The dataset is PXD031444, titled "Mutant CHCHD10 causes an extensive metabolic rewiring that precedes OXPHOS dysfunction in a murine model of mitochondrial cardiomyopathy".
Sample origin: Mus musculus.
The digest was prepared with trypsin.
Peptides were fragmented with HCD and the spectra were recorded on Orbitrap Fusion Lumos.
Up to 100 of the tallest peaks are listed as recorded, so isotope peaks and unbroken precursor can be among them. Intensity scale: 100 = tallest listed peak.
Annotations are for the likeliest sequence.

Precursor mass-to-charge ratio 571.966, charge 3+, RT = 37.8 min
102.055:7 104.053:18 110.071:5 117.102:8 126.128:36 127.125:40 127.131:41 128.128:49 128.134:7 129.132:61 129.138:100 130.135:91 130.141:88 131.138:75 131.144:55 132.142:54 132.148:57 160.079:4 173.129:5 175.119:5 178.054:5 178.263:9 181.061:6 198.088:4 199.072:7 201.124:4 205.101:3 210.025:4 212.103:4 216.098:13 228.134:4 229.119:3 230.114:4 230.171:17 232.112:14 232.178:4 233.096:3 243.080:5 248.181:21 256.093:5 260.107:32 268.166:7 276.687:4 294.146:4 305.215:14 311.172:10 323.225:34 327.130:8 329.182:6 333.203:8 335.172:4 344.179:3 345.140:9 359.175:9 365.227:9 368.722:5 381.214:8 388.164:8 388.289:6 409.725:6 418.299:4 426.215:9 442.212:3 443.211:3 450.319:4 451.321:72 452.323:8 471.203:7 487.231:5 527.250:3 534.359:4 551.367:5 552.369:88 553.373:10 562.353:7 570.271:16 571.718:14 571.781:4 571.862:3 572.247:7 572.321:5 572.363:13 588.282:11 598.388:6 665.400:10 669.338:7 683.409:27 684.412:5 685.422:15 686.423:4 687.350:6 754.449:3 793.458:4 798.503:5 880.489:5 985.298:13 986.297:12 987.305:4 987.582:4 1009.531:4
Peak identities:
451.321	y1 +K[TMTpro]
552.369	y2 +T
276.687	y2 2+
683.409	y3 +M
754.449	y4 +A
260.107	b2 +VC[Carbamidomethyl]
359.175	b3 +V
487.231	b4 +Q
588.282	b5 +T
687.350	b6 +V
534.359	y2-H2O
665.400	y3-H2O
333.203	y3-H2O 2+
368.722	y4-H2O 2+
793.458	y5-H2O
880.489	y6-H2O
1009.531	y7-H2O
570.271	b5-H2O
669.338	b6-H2O
232.112	a2
173.129	internal TV-CO
198.088	internal SGA-H2O
201.124	internal TV
205.101	internal MT-CO
212.103	internal QT-H2O
216.098	internal SGA
228.134	internal VQ
229.119	internal VE
230.114	internal QT
233.096	internal MT
311.172	internal VQT-H2O
329.182	internal VQT
345.140	internal ESGA
388.164	internal C[Carbamidomethyl]VQ
102.055	E immonium
104.053	M immonium
305.215	whole tag
126.128	reporter
127.125	reporter
127.131	reporter
128.128	reporter
128.134	reporter
129.132	reporter
129.138	reporter
130.135	reporter
130.141	reporter
131.138	reporter
131.144	reporter
132.142	reporter
132.148	reporter
452.323	y1 13C
553.373	y2 13C
684.412	y3 13C
Peptide: VC[Carbamidomethyl]VQTVESGAMTK[TMTpro]
Posterior probability: 0.99
Formula: C65[13C]7H125N17[15N]2O24S2
Bond coverage: 9 of 12
From protein: Isocitrate dehydrogenase [NADP], mitochondrial (Idh2, P54071)
Residues: 401-413
Species: Mus musculus
Measured neutral mass: 1712.876 Da
Stretches of unproven order: V1-C2, E7-G9